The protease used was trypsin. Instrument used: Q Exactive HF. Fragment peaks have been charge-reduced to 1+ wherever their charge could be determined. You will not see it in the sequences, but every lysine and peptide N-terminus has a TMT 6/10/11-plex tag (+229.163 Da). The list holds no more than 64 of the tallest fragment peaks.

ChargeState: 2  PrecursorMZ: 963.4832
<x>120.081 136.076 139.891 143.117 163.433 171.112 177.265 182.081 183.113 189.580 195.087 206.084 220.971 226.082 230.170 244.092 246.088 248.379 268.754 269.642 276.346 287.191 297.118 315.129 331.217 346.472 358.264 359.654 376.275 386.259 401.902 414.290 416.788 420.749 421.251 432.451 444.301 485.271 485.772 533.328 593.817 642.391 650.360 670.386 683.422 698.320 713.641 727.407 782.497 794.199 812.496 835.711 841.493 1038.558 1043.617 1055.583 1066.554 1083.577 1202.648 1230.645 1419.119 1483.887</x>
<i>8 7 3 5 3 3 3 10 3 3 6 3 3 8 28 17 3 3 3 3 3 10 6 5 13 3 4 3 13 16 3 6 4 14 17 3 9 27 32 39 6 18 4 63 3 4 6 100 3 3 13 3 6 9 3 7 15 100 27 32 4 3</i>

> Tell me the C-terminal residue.
That is tyrosine (Y).

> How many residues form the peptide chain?
The peptide is 15 residues long.

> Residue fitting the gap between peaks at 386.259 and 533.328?
The separation is 147.069, consistent with phenylalanine (F) at residue mass 147.068.

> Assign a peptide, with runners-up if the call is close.
GVFHGLENFINEASY
Confidence in the match: very strong
Could also be: none in contention

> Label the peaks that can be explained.
120.081 is Imm-F, 136.076 is Imm-Y, 143.117 is int. GL-CO, 171.112 is int. GL, 182.081 is y1, 195.087 is int. HG, 226.082 is int. EN-H2O, 230.170 is tag ion, 244.092 is int. EN, 287.191 is b1, 297.118 is int. NEA-H2O, 315.129 is int. NEA, 358.264 is a2, 386.259 is b2, 485.271 is b7++, 485.772 is b7++ iso1, 533.328 is b3, 642.391 is a4, 670.386 is b4, 727.407 is b5, 1055.583 is a8, 1066.554 is b8-NH3, 1083.577 is b8, 1202.648 is a9, 1230.645 is b9